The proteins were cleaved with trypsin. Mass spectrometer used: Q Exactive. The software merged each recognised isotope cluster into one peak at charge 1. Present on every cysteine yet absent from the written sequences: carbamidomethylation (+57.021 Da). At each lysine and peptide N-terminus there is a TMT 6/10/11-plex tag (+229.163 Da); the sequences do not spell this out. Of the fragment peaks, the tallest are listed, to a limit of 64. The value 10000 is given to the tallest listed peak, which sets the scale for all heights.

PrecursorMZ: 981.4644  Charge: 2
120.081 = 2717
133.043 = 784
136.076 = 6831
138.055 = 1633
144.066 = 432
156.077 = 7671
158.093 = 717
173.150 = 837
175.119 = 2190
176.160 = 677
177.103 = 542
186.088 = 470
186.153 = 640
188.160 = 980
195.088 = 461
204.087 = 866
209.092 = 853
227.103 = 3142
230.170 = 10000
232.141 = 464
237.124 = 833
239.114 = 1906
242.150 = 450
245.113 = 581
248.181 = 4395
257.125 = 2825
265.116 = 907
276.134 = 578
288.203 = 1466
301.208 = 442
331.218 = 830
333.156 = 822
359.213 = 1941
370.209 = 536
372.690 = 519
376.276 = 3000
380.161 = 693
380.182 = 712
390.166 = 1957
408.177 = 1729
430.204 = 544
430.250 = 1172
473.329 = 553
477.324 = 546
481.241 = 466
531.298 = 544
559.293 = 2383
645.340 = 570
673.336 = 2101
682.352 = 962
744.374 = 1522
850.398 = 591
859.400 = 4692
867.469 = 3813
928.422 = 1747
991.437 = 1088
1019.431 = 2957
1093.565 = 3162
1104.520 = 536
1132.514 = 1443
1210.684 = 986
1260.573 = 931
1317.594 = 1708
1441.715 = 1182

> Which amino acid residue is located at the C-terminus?
Histidine, symbol H.

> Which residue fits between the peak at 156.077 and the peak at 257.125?
With a residue mass of 101.048, threonine (T) matches the gap of 101.048.

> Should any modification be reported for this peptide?
No.

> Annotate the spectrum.
| m/z | ion |
|---|---|
| 156.077 | y1 +H |
| 257.125 | y2 +T |
| 370.209 | y3 +L |
| 645.340 | y5 +FQ |
| 359.213 | b1 +E |
| 430.250 | b2 +A |
| 559.293 | b3 +E |
| 673.336 | b4 +N |
| 744.374 | b5 +A |
| 859.400 | b6 +D |
| 1019.431 | b7 +C |
| 1132.514 | b8 +L |
| 1260.573 | b9 +Q |
| 1317.594 | b10 +G |
| 239.114 | y2-H2O |
| 481.241 | y4-NH3 |
| 331.218 | a1 |
| 531.298 | a3 |
| 991.437 | a7 |
| 1104.520 | a8 |
| 333.156 | int. QGF |
| 120.081 | immonium F |
| 133.043 | immonium C(cam) |
| 230.170 | whole tag |

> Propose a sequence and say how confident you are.
EAENADCLQGFQLTH
Confidence in the match: 99%
Next best: none

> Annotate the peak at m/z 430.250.
The ion b2 accounts for m/z 430.250: the first 2 residues (EA), charge 1+.